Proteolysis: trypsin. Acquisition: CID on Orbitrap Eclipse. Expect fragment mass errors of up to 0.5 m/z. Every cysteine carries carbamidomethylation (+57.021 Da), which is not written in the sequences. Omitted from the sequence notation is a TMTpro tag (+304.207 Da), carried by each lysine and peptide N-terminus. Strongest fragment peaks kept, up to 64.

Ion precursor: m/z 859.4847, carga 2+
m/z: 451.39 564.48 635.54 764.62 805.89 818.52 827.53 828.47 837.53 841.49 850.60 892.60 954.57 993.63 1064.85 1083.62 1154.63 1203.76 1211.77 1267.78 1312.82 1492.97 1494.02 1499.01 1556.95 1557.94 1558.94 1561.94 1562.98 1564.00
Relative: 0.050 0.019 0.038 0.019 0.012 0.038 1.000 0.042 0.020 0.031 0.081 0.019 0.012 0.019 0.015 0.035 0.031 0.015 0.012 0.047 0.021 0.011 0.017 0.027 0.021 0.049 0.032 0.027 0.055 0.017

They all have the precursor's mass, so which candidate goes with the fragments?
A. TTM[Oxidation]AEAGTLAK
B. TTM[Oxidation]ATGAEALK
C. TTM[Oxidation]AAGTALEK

B, peptide TTM[Oxidation]ATGAEALK.

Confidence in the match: 99%
Ion assignments:
precursor-H2O++: 850.60
y1: 451.39
b10: 1267.78
y5-NH3: 818.52
y3: 635.54
b8: 1083.62
b9: 1154.63
y10: 1312.82
y2: 564.48
y4: 764.62
b7: 954.57
y9: 1211.77